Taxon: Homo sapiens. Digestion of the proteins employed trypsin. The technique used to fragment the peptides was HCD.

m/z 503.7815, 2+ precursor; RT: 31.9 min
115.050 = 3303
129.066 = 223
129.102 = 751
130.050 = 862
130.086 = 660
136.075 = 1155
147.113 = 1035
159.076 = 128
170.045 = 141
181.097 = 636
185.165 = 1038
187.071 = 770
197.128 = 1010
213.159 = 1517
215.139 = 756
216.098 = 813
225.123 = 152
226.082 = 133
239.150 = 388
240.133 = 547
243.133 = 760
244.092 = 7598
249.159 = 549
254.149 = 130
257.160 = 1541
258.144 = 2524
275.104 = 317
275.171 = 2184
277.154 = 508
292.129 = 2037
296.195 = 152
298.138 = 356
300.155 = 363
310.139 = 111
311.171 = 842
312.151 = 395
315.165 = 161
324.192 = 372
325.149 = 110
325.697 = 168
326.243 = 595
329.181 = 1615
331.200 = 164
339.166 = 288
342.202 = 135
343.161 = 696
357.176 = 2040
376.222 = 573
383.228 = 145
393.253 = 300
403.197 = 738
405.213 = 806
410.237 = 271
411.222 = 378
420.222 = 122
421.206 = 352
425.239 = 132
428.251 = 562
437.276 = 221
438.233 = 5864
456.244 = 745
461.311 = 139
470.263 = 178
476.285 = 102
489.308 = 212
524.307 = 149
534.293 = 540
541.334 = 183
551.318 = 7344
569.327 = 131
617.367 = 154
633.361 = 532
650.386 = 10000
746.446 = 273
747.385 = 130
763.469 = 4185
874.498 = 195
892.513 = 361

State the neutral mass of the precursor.
Neutral mass: 1005.548 Da; formula: (m/z − 1.00728) × 2.

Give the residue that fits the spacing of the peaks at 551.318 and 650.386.
The separation is 99.068, consistent with valine (V) at residue mass 99.068.

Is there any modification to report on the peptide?
No, none to report.

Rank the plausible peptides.
GGEIVLYQK
Certainty: high, 99%

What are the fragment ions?
115.05: b_2; 129.10: y_1-H2O; 130.09: y_1-NH3; 136.08: imm(Y); 147.11: y_1; 159.08: internal GE-CO; 185.17: internal IV-CO; 187.07: internal GE; 213.16: internal IV; 215.14: internal EI-CO; 216.10: a_3; 225.12: internal EI-H2O; 226.08: b_3-H2O; 243.13: internal EI; 244.09: b_3; 249.16: internal LY-CO; 257.16: y_2-H2O; 258.14: y_2-NH3; 275.17: y_2; 277.15: internal LY; 292.13: internal YQ; 300.16: internal GEI; 324.19: internal EIV-H2O; 325.70: y_5^2; 326.24: internal IVL; 329.18: a_4; 339.17: b_4-H2O; 342.20: internal EIV; 357.18: b_4; 376.22: internal VLY; 405.21: internal LYQ; 420.22: y_3-H2O; 421.21: y_3-NH3; 428.25: a_5; 438.23: y_3; 456.24: b_5; 489.31: internal IVLY; 534.29: y_4-NH3; 541.33: a_6; 551.32: y_4; 569.33: b_6; 633.36: y_5-NH3; 650.39: y_5; 746.45: y_6-NH3; 763.47: y_6; 874.50: y_7-H2O; 892.51: y_7

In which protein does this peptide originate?
Very large A-kinase anchor protein (CRYBG3, Q68DQ2), residues 1395 to 1403.